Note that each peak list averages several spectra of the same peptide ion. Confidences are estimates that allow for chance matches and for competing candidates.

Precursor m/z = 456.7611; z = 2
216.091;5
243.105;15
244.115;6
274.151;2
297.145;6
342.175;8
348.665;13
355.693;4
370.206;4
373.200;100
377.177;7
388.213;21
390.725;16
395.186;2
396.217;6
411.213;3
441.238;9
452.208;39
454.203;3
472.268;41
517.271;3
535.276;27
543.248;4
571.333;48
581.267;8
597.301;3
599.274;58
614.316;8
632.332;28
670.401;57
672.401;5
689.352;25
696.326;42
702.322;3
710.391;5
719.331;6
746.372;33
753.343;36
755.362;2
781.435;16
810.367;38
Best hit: GGQVVVPEK (prob. 99%)
Residues the ladder does not order: G1-Q3, P7-K9
Peaks accounted for: [(243.11, "b3"), (373.20, "y3"), (390.73, "y7-H2O^2"), (441.24, "b5"), (472.27, "y4"), (571.33, "y5"), (670.40, "y6"), (781.44, "y7-NH3")]

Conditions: The sample material stems from Zea mays. The peptide ions were fragmented by CID.